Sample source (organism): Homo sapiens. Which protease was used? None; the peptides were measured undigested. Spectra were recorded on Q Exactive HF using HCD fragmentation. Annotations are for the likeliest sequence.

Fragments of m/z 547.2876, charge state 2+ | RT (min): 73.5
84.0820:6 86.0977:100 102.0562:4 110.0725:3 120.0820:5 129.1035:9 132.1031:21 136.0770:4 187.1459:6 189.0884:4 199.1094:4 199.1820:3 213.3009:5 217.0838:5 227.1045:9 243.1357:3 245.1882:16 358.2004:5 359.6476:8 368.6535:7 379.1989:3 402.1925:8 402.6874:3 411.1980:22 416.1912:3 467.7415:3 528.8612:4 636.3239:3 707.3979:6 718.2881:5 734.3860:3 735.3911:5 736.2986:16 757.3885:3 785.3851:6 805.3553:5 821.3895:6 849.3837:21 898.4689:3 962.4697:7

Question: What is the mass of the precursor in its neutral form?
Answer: Result 1092.561 Da; calc: (m/z − 1.00728) × 2.

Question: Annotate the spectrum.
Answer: y1 132.1031, y2 245.1882, b2 217.0838, b6 736.2986, b6 2+ 368.6535, b7 849.3837, b8 962.4697, b6-H2O 718.2881, b6-H2O 2+ 359.6476, b7-CH4SO 785.3851, b7-H2O 2+ 416.1912, b8-CH4SO 898.4689, a2 189.0884, a7 821.3895, imm. L/I 86.0977, imm. E 102.0562

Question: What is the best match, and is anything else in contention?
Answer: SEDRM[Oxidation]TLLL 0.99

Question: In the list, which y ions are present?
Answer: y1 and y2.

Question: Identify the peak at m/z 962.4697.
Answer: For m/z 962.4697, the assignment is b8: the first 8 residues (SEDRMTLL), charge 1+.